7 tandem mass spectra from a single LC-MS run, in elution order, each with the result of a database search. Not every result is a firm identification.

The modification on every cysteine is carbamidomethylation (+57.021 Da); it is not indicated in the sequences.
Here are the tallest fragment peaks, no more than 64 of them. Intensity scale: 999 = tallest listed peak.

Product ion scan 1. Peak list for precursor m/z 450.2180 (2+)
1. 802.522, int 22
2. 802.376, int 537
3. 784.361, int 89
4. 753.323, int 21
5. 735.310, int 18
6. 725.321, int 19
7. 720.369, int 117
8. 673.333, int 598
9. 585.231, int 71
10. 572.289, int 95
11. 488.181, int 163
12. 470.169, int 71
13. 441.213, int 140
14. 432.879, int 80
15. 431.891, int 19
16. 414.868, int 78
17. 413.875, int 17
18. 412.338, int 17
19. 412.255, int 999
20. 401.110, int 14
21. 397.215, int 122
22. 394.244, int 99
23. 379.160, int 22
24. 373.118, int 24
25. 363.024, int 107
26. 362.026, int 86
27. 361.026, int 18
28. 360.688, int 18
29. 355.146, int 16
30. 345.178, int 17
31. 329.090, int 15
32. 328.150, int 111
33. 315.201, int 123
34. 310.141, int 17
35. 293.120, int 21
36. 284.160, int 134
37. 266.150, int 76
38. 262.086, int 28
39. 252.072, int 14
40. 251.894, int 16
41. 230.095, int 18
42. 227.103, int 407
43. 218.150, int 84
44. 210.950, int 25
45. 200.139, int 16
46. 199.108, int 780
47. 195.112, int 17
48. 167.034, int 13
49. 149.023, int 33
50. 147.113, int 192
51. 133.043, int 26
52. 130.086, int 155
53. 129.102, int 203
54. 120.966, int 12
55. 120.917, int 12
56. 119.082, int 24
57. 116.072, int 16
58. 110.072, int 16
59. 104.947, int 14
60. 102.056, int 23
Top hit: PETCPPAK
Confidence in the match: near certain
Could also be: none
Monoisotopic mass: 898.4219 Da
Source protein: SPARC-like protein 1 (Sparcl1, P70663)
Species: Mus musculus
Residues whose order the peaks leave open: none
Matched peaks: 147.11 (y1) | 218.15 (y2) | 315.20 (y3) | 412.26 (y4) | 572.29 (y5) | 673.33 (y6) | 802.38 (y7) | 227.10 (b2) | 328.15 (b3) | 488.18 (b4) | 585.23 (b5) | 753.32 (b7) | 129.10 (y1-H2O) | 130.09 (y1-NH3) | 200.14 (y2-H2O) | 394.24 (y4-H2O) | 784.36 (y7-H2O) | 310.14 (b3-H2O) | 470.17 (b4-H2O) | 735.31 (b7-H2O) | 199.11 (a2) | 441.21 (p-H2O++) | 195.11 (int(PP)) | 262.09 (int(TC)) | 266.15 (int(PPA)) | 355.15 (int(CPP)) | 102.06 (Imm-E) | 133.04 (Imm-C(cam))

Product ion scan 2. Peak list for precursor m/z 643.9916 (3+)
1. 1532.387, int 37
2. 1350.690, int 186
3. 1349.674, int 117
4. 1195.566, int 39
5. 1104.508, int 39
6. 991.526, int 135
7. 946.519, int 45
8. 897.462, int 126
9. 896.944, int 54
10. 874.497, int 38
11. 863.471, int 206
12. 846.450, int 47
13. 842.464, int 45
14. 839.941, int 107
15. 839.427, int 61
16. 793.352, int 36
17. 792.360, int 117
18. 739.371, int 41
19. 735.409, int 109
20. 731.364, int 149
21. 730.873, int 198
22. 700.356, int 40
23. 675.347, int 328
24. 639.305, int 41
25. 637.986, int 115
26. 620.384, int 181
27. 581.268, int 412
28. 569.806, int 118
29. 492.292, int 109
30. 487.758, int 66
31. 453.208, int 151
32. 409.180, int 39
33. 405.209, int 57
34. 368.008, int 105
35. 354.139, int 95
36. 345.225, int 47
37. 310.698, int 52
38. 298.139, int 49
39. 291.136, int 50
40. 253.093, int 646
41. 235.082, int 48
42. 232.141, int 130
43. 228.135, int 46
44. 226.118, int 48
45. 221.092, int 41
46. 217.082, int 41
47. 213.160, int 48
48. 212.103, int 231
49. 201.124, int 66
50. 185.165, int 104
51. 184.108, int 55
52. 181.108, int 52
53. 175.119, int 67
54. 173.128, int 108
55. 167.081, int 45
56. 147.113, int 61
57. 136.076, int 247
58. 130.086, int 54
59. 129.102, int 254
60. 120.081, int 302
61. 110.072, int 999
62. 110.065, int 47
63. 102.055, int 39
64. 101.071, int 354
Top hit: HDTVQPNFQQDKFLGR
Confidence in the match: near certain
Could also be: none
Monoisotopic mass: 1928.9493 Da
Source protein: Prostaglandin-H2 D-isomerase (Ptgds, O09114)
Species: Mus musculus
Residues whose order the peaks leave open: P6-N7
Matched peaks: 175.12 (y1) | 232.14 (y2) | 345.23 (y3) | 492.29 (y4) | 620.38 (y5) | 310.70 (y5++) | 735.41 (y6) | 863.47 (y7) | 991.53 (y8) | 569.81 (y9++) | 1349.67 (y11) | 675.35 (y11++) | 739.37 (y12++) | 839.43 (y14++) | 896.94 (y15++) | 253.09 (b2) | 354.14 (b3) | 453.21 (b4) | 581.27 (b5) | 291.14 (b5++) | 792.36 (b7) | 1195.57 (b10) | 846.45 (y7-NH3) | 487.76 (y8-NH3++) | 730.87 (y12-NH3++) | 235.08 (b2-H2O) | 637.99 (p-H2O+++) | 173.13 (int(TV-CO)) | 184.11 (int(PN-CO)) | 201.12 (int(TV)) | 212.10 (int(PN)) | 217.08 (int(DT)) | 226.12 (int(QP)) | 228.14 (int(VQ)) | 101.07 (Imm-Q) | 110.07 (Imm-H) | 120.08 (Imm-F)

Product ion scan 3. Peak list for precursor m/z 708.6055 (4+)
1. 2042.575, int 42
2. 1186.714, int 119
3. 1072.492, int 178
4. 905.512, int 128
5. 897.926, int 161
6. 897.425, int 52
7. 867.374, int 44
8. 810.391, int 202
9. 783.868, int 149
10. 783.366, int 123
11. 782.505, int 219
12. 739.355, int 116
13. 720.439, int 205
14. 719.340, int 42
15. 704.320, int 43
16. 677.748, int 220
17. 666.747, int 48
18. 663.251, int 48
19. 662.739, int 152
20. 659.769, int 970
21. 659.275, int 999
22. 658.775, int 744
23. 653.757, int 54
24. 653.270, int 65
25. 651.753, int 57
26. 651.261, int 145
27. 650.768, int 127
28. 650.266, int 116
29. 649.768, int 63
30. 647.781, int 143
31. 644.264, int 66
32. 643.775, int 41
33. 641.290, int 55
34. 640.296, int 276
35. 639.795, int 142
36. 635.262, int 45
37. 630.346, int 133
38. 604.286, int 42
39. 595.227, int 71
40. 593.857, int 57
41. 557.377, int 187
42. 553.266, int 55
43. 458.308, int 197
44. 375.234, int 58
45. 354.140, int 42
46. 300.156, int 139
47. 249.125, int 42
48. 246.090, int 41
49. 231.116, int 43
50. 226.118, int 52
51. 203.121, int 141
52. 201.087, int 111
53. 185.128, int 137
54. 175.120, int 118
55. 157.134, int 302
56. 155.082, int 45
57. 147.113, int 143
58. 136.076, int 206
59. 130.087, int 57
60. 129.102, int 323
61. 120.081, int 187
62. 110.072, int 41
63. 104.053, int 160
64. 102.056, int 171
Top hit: SEHHLYKPQASSAEVEMNAYVVLAR via the M+2 peak
Confidence in the match: likely
Could also be: SEHHLYKPQ(+0.98)ASSAEVEMNAYVVLAR via the M+1 peak [long shot]
Deamidation and a 13C precursor both add about 1 Da.
Matched peaks, taking the likeliest candidate: 175.12 (y1) | 458.31 (y4) | 557.38 (y5) | 720.44 (y6) | 905.51 (y8) | 354.14 (b3) | 604.29 (b5) | 783.37 (b14++) | 897.43 (b16++) | 102.06 (Imm-E) | 104.05 (Imm-M) | 110.07 (Imm-H) | 136.08 (Imm-Y) | 783.87 (b14++ isotope) | 897.93 (b16++ isotope)

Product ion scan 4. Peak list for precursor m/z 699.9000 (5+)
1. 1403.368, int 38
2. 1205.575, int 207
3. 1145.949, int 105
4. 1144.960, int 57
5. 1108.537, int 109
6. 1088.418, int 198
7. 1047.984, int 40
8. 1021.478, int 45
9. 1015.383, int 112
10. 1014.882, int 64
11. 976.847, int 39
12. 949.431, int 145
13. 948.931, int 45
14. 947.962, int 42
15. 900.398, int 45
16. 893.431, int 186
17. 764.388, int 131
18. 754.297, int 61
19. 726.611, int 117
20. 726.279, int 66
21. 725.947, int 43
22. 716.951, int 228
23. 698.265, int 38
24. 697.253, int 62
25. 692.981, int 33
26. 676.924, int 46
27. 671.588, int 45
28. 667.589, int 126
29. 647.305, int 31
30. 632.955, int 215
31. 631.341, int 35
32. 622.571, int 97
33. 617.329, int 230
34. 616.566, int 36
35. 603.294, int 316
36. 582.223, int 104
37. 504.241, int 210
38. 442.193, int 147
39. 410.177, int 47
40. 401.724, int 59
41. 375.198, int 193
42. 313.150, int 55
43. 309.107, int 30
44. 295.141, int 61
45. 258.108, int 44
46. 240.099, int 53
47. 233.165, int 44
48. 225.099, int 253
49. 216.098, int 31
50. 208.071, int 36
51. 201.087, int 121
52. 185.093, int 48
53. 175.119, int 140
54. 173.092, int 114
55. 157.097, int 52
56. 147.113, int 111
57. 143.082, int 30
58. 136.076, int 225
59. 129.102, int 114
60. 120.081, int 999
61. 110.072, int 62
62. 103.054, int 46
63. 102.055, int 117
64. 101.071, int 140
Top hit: SHGGAGDN(+0.98)GGGDDSKHGAGDDYFIPSQEFLEAER via the M+2 peak
Confidence in the match: very likely
Could also be: none
Monoisotopic mass: 3492.4727 Da
Source protein: SPARC-like protein 1 (Sparcl1, P70663)
Species: Mus musculus
Residues whose order the peaks leave open: S1-H2, G3-A5, G6-D7, G9-G17, A18-D21, S26-Q27, A32-E33
Matched peaks: 175.12 (y1) | 375.20 (y3) | 504.24 (y4) | 617.33 (y5) | 764.39 (y6) | 893.43 (y7) | 1108.54 (y9) | 1205.58 (y10) | 603.29 (y10++) | 225.10 (b2) | 410.18 (b5) | 582.22 (b7) | 697.25 (b8) | 754.30 (b17++) | 622.57 (b21+++) | 1014.88 (b22++) | 676.92 (b22+++) | 1088.42 (b23++) | 725.95 (b23+++) | 1144.96 (b24++) | 949.43 (y16-H2O++) | 157.10 (int(PS-CO)) | 173.09 (int(EA-CO)) | 185.09 (int(PS)) | 201.09 (int(EA)) | 216.10 (int(SQ)) | 240.10 (int(QE-H2O)) | 258.11 (int(QE)) | 295.14 (int(PSQ-H2O)) | 313.15 (int(PSQ)) | 442.19 (int(PSQE)) | 101.07 (Imm-Q) | 102.06 (Imm-E) | 110.07 (Imm-H) | 120.08 (Imm-F) | 136.08 (Imm-Y) | 726.28 (b23+++ isotope) | 726.61 (b23+++ 2nd isotope) | 1015.38 (b22++ isotope)

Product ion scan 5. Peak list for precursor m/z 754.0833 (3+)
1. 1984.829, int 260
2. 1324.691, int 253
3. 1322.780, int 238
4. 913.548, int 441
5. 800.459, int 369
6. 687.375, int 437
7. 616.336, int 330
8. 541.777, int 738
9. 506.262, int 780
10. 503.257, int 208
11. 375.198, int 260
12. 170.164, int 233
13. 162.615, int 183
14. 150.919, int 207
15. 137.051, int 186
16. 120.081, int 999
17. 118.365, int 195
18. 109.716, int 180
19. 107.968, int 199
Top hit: NAKEADVSLTAFVLIALQEAR via the M+1 peak
Confidence in the match: very likely
Could also be: none
Monoisotopic mass: 2258.2270 Da
Source protein: Complement C3 (C3, P01027)
Species: Mus musculus
Residues whose order the peaks leave open: N1-V13, E19-R21
Matched peaks: 375.20 (y3) | 503.26 (y4) | 616.34 (y5) | 687.38 (y6) | 800.46 (y7) | 913.55 (y8) | 506.26 (b10-H2O++) | 541.78 (b11-H2O++) | 120.08 (Imm-F)

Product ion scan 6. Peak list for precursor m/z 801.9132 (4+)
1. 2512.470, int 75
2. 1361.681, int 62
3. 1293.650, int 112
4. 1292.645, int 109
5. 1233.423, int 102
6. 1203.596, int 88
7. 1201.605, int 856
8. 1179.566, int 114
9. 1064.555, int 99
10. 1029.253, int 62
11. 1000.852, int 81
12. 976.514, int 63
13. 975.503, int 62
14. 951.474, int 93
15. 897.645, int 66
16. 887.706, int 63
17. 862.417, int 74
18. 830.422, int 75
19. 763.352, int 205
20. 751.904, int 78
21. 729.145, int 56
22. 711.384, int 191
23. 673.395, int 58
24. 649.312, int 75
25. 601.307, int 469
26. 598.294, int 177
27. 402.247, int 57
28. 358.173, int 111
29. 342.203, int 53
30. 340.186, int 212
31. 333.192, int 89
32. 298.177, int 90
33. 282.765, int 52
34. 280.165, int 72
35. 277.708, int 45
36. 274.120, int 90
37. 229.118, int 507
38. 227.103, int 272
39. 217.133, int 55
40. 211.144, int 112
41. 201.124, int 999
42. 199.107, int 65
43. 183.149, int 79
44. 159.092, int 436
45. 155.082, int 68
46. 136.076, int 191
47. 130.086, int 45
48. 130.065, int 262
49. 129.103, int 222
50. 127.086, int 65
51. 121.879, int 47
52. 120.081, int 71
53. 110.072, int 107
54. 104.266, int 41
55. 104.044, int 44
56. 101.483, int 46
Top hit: DILSSNNQHGILPLSWNIPELVNMGQWK via the M+1 peak
Confidence in the match: very likely
Could also be: DILSSNNQHGILPLSWN(+0.98)IPELVNMGQWK [long shot]
Deamidation and a 13C precursor both add about 1 Da.
Monoisotopic mass: 3202.6234 Da
Source protein: Complement C3 (C3, P01027)
Species: Mus musculus
Residues whose order the peaks leave open: D1-I2, S4-I11, P13-L14, S15-I18, P19-E20, M24-Q26, W27-K28
Matched peaks, taking the likeliest candidate: 333.19 (y2) | 649.31 (y5) | 763.35 (y6) | 862.42 (y7) | 975.50 (y8) | 1201.61 (y10) | 601.31 (y10++) | 229.12 (b2) | 342.20 (b3) | 1179.57 (b11) | 1292.65 (b12) | 751.90 (b14++) | 129.10 (y1-H2O) | 130.09 (y1-NH3) | 201.12 (a2) | 183.15 (int(LP-CO)) | 199.11 (int(PE-CO)) | 211.14 (int(LP)) | 227.10 (int(PE)) | 274.12 (int(SW)) | 280.17 (int(PLS-H2O)) | 298.18 (int(PLS)) | 340.19 (int(IPE)) | 598.29 (int(PLSWN)) | 711.38 (int(PLSWNI)) | 110.07 (Imm-H) | 159.09 (Imm-W) | 976.51 (y8 isotope) | 1293.65 (b12 isotope)

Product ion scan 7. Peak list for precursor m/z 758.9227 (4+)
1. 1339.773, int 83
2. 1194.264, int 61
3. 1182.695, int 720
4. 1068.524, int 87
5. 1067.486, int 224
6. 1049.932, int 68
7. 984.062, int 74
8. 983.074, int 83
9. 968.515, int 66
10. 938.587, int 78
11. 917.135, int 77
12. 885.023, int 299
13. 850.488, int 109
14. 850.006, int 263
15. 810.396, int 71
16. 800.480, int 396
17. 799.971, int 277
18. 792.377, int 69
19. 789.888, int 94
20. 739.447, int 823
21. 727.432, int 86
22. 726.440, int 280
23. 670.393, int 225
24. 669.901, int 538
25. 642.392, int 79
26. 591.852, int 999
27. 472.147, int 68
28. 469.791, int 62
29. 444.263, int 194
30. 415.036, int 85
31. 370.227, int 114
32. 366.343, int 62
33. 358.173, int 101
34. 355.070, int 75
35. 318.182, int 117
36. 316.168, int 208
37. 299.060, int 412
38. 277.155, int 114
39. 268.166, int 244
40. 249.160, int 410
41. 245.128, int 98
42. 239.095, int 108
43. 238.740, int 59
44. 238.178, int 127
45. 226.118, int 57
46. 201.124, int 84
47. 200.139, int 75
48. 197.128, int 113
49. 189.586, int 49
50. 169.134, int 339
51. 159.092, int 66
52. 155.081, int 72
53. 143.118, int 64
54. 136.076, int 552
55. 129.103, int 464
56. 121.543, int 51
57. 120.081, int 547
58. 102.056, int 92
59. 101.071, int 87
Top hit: YISLEGFEQPVAVFLGVPFAKPPLGSLR via the M+1 peak
Confidence in the match: very likely
Could also be: none
Monoisotopic mass: 3030.6583 Da
Source protein: Carboxylesterase 1C (Ces1c, P23953)
Species: Mus musculus
Residues whose order the peaks leave open: Y1-I2, S3-F7, E8-Q9, P10-V11, A12-V13, G16-V17, P18-F19, A20-K21, P23-R28
Matched peaks: 642.39 (y6) | 739.45 (y7) | 370.23 (y7++) | 938.59 (y9) | 469.79 (y9++) | 1182.70 (y11) | 591.85 (y11++) | 669.90 (y13++) | 726.44 (y14++) | 799.97 (y15++) | 885.02 (y17++) | 983.07 (y19++) | 277.16 (b2) | 810.40 (b7) | 1067.49 (b9) | 792.38 (b7-H2O) | 249.16 (a2) | 169.13 (int(PV-CO)) | 197.13 (int(PV)) | 200.14 (int(AK)) | 201.12 (int(IS)) | 226.12 (int(QP)) | 245.13 (int(PF)) | 268.17 (int(PVA)) | 318.18 (int(AVF)) | 444.26 (int(PFAK)) | 101.07 (Imm-Q) | 102.06 (Imm-E) | 120.08 (Imm-F) | 136.08 (Imm-Y)

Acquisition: The sample was sourced from Mus musculus. 5 µL CSF denatured in urea/thiourea, reduced with DTT, alkylated with IAA, digested with LysC and trypsin, desalted on C18 StageTips; label-free 270 min nanoLC on 50 cm PepMap C18, Q Exactive top-10 DDA, two technical replicates. Sample details: material: cerebrospinal fluid; time: adult. Digestion of the proteins employed trypsin. Acquisition details: instrument Q Exactive, fragmentation HCD.